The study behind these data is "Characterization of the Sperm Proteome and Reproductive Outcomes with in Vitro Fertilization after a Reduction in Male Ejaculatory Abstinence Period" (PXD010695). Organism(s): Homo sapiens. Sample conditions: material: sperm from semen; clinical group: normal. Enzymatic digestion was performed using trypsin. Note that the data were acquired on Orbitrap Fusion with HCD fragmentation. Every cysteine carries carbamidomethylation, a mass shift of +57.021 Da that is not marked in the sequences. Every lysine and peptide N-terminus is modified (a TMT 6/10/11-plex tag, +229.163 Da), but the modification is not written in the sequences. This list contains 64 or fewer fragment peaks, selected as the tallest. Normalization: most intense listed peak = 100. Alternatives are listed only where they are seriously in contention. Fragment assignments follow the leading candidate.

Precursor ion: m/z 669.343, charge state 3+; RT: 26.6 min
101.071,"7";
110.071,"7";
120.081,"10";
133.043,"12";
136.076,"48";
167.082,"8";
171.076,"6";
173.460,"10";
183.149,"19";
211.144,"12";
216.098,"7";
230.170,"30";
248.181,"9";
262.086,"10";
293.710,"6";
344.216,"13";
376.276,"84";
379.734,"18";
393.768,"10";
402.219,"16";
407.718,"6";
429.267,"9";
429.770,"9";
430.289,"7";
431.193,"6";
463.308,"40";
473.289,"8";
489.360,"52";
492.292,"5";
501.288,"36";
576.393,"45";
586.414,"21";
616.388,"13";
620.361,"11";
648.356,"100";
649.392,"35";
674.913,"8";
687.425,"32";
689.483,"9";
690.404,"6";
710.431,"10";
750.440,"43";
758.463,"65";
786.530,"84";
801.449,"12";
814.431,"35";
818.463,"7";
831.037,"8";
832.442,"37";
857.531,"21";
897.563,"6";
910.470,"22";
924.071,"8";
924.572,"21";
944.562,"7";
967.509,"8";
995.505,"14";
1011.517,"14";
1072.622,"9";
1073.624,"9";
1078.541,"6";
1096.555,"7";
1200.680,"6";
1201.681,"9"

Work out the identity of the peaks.
376.276 y(1) +K | 489.360 y(2) +L | 649.392 y(3) +C | 750.440 y(4) +T | 910.470 y(5) +C | 1011.517 y(6) +T | 402.219 b(2) +GD | 501.288 b(3) +V | 648.356 b(4) +F | 832.442 b(6) +PS | 995.505 b(7) +Y | 1096.555 b(8) +T | 814.431 b(6)-H2O | 1078.541 b(8)-H2O | 473.289 a(3) | 620.361 a(4) | 967.509 a(7) | 262.086 int TC | 120.081 imm F | 133.043 imm C(cam) | 136.076 imm Y | 230.170 intact tag

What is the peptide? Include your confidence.
GDVFPSYTCTCLK, 0.99

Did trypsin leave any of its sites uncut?
No, none.